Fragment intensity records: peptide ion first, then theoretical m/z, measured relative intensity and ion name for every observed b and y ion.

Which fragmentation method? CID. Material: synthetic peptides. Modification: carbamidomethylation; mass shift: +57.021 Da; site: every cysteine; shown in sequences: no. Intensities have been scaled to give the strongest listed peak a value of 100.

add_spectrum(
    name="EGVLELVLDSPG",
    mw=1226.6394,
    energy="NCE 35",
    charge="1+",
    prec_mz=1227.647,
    mz=[1055.562, 968.530, 740.419, 853.503, 942.514, 641.350, 1152.615, 528.266, 587.304],
    intensity=[100, 30, 26, 26, 13, 7, 3, 2, 2],
    ion=["b10", "b9", "b7", "b8", "y9", "b6", "b11", "b5", "y6"]
)

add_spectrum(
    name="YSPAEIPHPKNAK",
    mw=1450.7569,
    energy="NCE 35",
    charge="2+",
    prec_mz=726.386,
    mz=[601.338, 791.452, 661.319, 557.341, 895.431, 644.854, 904.536, 694.399, 548.235, 653.333, 1033.579, 332.193, 1120.579, 1201.669, 419.193, 460.288, 517.293, 552.812, 617.814, 1104.616, 560.793, 1305.659],
    intensity=[100, 65, 21, 20, 14, 13, 13, 9, 8, 6, 4, 3, 3, 3, 2, 2, 2, 2, 2, 2, 1, 1],
    ion=["y11++", "y7", "b6", "y5", "b8", "y12++", "y8", "y6", "b5", "b12++", "y9", "y3", "b10", "y11", "b4", "y4", "y9++", "y10++", "b11++", "y10", "b10++", "b12"]
)

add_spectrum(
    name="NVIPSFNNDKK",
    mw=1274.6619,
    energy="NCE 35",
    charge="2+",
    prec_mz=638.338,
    mz=[949.474, 327.203, 531.783, 475.241, 214.119, 504.278, 1062.558, 275.208, 309.664, 618.321, 852.421, 1001.469, 581.317, 765.389],
    intensity=[100, 18, 18, 12, 11, 9, 5, 2, 2, 2, 2, 2, 1, 1],
    ion=["y8", "b3", "y9++", "y8++", "b2", "y4", "y9", "y2", "y5++", "y5", "y7", "b9", "y10++", "y6"]
)

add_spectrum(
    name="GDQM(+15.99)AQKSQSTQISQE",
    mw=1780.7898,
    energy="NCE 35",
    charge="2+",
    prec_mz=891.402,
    mz=[1419.653, 817.876, 990.431, 1306.569, 710.330, 1077.463, 792.373, 1178.511, 1506.685, 1135.559, 363.151, 805.378, 647.245, 705.341, 1007.464, 775.340, 476.235, 604.294, 862.372, 519.187, 1334.655, 920.432, 1263.618, 753.846, 276.119, 448.150, 653.788, 431.690, 589.759, 632.312],
    intensity=[100, 56, 54, 37, 31, 30, 26, 26, 24, 22, 21, 21, 20, 20, 20, 17, 16, 15, 11, 9, 9, 8, 8, 6, 5, 4, 4, 3, 1, 1],
    ion=["b13", "b15++", "b9", "b12", "b13++", "b10", "y7", "b11", "b14", "y10", "y3", "y14++", "b6", "y6", "y9", "b7", "y4", "y5", "b8", "b5", "y12", "y8", "y11", "b14++", "y2", "b4", "b12++", "b8++", "b11++", "y11++"]
)

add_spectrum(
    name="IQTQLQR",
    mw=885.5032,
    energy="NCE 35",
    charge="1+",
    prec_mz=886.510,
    mz=[471.256, 584.340, 645.368, 343.198, 712.399, 416.262, 544.320, 773.426, 303.178],
    intensity=[100, 95, 73, 69, 59, 32, 32, 14, 12],
    ion=["b4", "b5", "y5", "b3", "b6", "y3", "y4", "y6", "y2"]
)

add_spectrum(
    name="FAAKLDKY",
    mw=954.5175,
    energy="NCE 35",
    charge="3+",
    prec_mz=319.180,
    mz=[404.732, 369.213, 219.113, 310.176, 538.287, 182.081, 269.647, 387.729, 425.203, 155.592, 333.695, 418.245, 290.150],
    intensity=[100, 80, 17, 16, 9, 8, 4, 3, 3, 2, 2, 2, 1],
    ion=["y7++", "y6++", "b2", "y2", "y4", "y1", "y4++", "b7++", "y3", "y2++", "y5++", "b4", "b3"]
)

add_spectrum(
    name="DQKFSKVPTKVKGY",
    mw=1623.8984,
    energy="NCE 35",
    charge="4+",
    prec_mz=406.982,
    mz=[461.278, 387.221, 466.266, 396.734, 369.557, 481.949, 553.832, 446.269, 367.198, 516.280, 233.637, 244.093, 367.695, 418.580, 462.942, 503.964, 627.366, 182.081, 417.229, 510.316, 580.327, 594.361, 629.861, 792.461, 297.684, 372.188],
    intensity=[100, 58, 50, 46, 42, 33, 29, 25, 21, 17, 12, 12, 12, 12, 12, 12, 12, 8, 8, 8, 8, 8, 8, 8, 4, 4],
    ion=["y12+++", "b10+++", "y4", "y7++", "y10+++", "b13+++", "y10++", "y8++", "y3", "b9++", "y4++", "b2", "b6++", "y11+++", "b12+++", "y13+++", "y11++", "y1", "b7++", "y9++", "b10++", "y5", "b11++", "y7", "y5++", "b3"]
)

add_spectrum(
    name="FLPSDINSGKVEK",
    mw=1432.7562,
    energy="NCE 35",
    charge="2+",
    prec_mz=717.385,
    mz=[587.309, 1173.611, 874.430, 761.415, 261.160, 643.851, 647.372, 989.526, 1076.558],
    intensity=[100, 12, 3, 2, 1, 1, 1, 1, 1],
    ion=["y11++", "y11", "b8", "y7", "b2", "y12++", "y6", "y9", "y10"]
)

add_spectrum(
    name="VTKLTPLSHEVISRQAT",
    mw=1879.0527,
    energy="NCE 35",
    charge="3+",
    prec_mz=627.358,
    mz=[776.428, 881.005, 553.814, 840.519, 669.362, 603.348, 774.447, 719.886, 564.294, 675.378, 562.294, 520.778, 543.350, 781.457, 845.486, 442.302, 475.262, 703.406, 489.293, 903.489, 890.999, 659.890, 753.487, 329.218, 640.403, 201.123, 977.578, 272.179, 281.651, 320.705, 338.193, 377.247, 387.727, 452.248, 620.836, 1040.548, 319.161, 1127.580],
    intensity=[100, 74, 71, 55, 49, 44, 42, 38, 36, 33, 30, 25, 25, 21, 16, 15, 15, 15, 14, 14, 12, 11, 8, 7, 7, 4, 4, 3, 3, 3, 3, 3, 3, 3, 3, 3, 1, 1],
    ion=["y14++", "b16++", "b10++", "b8", "y12++", "b11++", "y7", "y13++", "y10++", "y6", "y5", "y9++", "b5", "b14++", "b15++", "b4", "y4", "b13++", "b9++", "y8", "y16++", "b12++", "b7", "b3", "b6", "b2", "b9", "b5++", "y5++", "b6++", "y6++", "b7++", "y7++", "y8++", "y11++", "y9", "y3", "y10"]
)